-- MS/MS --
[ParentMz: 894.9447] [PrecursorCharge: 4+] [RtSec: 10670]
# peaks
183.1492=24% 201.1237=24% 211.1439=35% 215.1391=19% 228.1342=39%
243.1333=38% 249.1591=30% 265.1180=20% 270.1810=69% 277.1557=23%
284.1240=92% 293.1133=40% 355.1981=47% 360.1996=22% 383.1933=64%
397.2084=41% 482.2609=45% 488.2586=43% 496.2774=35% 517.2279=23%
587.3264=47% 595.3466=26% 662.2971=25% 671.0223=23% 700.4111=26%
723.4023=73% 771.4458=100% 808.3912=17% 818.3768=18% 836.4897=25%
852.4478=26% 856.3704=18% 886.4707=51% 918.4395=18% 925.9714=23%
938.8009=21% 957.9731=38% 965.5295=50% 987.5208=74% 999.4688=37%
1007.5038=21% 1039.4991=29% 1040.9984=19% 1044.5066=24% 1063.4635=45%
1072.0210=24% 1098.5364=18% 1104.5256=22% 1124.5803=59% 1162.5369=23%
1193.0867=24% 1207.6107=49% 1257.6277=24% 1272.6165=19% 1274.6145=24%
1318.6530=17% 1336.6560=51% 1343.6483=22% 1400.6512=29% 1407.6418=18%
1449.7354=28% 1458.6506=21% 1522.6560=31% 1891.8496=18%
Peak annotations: y3 360.1996 | y4 488.2586 | y5 587.3264 | y6 700.4111 | y7 771.4458 | y8 886.4707 | y9 987.5208 | y10 1124.5803 | y12 1400.6512 | y17++ 957.9731 | y18++ 1039.4991 | b2 211.1439 | b4 397.2084 | b5 496.2774 | b6 595.3466 | b7 723.4023 | b8 836.4897 | b9 965.5295 | b11 1257.6277 | y11-CH4SO 1207.6107 | y12-CH4SO 1336.6560 | y13-CH4SO 1449.7354 | y17-CH4SO++ 925.9714 | y18-CH4SO++ 1007.5038 | a2 183.1492 | internal PAD 284.1240 | internal PADV 383.1933 | internal PADVV 482.2609
Proposed sequence: LPADVVQLEYELEYGTDKIEM[+15.9949]HTDALVQGQR (99%)
Mods: oxidation on M21 | Calculated monoisotopic mass: 3575.7454 Da | Intensity explained: 57% | Bond coverage: 19 of 30 | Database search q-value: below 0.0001 | From protein: Adenine phosphoribosyltransferase (apt, Q8KFM9) | Protein's organism: Chlorobaculum tepidum | Observed mass: 3575.750 Da | Residues whose order the peaks leave open: L1-P2, A3-D4, Y10-E11, L12-E13, G15-I19, E20-M21, G29-R31

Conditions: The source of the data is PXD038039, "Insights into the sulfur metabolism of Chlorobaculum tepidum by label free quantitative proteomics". The sample analysed here came from Chlorobaculum tepidum TLS. The protein sample was treated with trypsin for digestion. Ion dissociation was performed by HCD.